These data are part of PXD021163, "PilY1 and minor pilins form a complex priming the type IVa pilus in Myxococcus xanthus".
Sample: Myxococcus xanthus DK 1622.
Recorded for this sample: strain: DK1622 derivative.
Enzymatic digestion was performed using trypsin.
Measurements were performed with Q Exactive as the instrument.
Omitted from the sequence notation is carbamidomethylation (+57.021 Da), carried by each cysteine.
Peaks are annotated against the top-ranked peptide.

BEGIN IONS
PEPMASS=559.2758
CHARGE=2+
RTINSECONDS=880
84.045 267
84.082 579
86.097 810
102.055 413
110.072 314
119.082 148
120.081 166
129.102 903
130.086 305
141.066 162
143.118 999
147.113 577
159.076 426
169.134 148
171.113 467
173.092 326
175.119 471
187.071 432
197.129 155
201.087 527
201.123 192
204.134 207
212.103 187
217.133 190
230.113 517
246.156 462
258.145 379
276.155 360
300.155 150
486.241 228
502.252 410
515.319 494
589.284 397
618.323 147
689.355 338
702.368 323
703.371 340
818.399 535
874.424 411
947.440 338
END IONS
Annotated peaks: y1 +K at 147.113; y2 +E at 276.155; y4 +PE at 502.252; y5 +S at 589.284; y6 +L at 702.368; b2 +GE at 187.071; y1-H2O at 129.102; y1-NH3 at 130.086; y2-H2O at 258.145; a2 at 159.076; Imm-E-H2O at 84.045; Imm-K-NH3 at 84.082; Imm-L/I at 86.097; Imm-E at 102.055
Peptide matches:
* GETQLSPEEK	probable
Modifications: none
Molecular formula: C46H76N12O20
Backbone bonds with an ion: 6 of 9
Probably mixed in: AEVEAATAEAR, charge 2, m/z 559.28; its peaks: y1 at 175.119; b2 at 201.087; y2 at 246.156; b3 at 300.155; y6 at 618.323; y7 at 689.355; y8 at 818.399